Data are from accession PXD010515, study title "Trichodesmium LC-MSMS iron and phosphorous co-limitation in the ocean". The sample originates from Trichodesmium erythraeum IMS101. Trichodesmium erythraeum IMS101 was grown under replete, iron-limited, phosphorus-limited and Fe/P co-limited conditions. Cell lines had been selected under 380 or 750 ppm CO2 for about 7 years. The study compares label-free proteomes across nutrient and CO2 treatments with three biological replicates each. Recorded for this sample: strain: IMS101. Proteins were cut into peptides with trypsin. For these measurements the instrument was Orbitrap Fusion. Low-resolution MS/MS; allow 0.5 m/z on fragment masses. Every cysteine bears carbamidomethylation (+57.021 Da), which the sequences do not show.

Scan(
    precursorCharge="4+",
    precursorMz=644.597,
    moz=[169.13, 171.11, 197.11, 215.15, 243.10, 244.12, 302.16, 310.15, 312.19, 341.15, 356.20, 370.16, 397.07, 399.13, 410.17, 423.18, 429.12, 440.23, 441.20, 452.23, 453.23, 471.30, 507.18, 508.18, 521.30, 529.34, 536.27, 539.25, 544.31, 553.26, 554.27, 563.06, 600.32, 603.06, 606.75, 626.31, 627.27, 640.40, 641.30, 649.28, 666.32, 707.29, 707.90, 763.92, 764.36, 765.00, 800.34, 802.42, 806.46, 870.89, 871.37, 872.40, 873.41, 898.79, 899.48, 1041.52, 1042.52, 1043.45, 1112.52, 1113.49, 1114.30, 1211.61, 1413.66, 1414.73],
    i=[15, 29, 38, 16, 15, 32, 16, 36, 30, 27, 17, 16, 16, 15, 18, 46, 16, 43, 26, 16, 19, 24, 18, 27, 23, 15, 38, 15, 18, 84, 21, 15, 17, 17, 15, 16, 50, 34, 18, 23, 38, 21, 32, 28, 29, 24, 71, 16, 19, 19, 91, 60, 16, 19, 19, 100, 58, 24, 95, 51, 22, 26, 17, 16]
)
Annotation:
* 312.19 = y2
* 800.34 = y6
* 871.37 = y7
* 1041.52 = y9
* 521.30 = y9^2
* 1112.52 = y10
* 1211.61 = y11
* 1413.66 = y13
* 707.29 = y13^2
* 764.36 = y14^2
* 870.89 = y17^2
* 244.12 = b2
* 341.15 = b3
* 171.11 = b3^2
* 666.32 = b6
* 649.28 = b6-NH3
* 423.18 = b4-NH3 or y3-NH3
* 440.23 = y3 or b4
* 536.27 = b5-NH3 or y4-NH3
* 553.26 = b5 or y4
* 872.40 = y7 iso1
* 1042.52 = y9 iso1
* 1113.49 = y10 iso1
* 1414.73 = y13 iso1
Likeliest peptide: NEPVLIIGGGVLSDVAGLACSLQHR (almost certain)
Chemical formula: C111H187N33O35S; Calculated mass: 2574.3588 Da; Bond coverage: 12 of 24; Protein match: 3-dehydroquinate synthase (Tery_2977, Q110D9); Neutral mass: 2574.359 Da; Order taken from the database: N1-E2, V4-I6, I7-G8, G9-V11, S13-D14, G17-L18, C20-Q23, H24-R25